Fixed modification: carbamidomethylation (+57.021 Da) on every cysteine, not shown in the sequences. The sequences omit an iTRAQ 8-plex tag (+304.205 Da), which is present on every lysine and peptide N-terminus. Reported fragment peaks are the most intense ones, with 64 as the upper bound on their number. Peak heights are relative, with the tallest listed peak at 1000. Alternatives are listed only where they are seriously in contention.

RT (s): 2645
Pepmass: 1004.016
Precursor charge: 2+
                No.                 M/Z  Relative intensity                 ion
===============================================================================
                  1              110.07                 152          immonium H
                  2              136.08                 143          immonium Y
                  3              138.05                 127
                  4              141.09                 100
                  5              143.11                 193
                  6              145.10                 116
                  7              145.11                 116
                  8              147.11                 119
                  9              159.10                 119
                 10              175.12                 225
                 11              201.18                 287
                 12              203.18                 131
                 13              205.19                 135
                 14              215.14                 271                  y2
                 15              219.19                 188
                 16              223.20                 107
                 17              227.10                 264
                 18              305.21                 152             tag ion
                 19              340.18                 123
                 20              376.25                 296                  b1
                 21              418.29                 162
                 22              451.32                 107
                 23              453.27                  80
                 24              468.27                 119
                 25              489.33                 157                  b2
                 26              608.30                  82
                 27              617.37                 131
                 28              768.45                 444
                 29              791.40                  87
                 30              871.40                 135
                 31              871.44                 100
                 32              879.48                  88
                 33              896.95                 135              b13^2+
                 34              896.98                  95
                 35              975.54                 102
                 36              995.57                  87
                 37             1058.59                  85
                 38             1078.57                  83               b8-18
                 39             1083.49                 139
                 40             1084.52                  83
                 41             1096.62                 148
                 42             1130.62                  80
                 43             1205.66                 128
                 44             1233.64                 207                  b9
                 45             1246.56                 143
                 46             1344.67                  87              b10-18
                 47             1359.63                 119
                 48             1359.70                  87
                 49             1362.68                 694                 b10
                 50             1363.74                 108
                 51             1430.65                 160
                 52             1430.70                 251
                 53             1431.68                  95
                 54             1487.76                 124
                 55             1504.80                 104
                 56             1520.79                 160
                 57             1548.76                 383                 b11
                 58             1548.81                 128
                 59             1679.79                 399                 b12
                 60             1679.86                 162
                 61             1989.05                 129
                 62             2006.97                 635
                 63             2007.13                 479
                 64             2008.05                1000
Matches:
#1 AIQYGTGTHEWMLPV: secure
Bonds covered: 7 of 14 | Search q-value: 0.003 | Protein's organism: Felis catus | Residues whose order the peaks leave open: Q3-H9, P14-V15

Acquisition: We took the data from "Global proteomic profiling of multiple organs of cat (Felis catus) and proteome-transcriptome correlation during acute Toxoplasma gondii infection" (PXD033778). The sample was taken from Felis catus. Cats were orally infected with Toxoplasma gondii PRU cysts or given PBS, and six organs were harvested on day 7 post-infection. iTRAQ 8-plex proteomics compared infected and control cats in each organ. Experimental condition: time: 7 days post-infection. For digestion, trypsin was used. The mass spectrometer used for acquisition was TripleTOF 5600.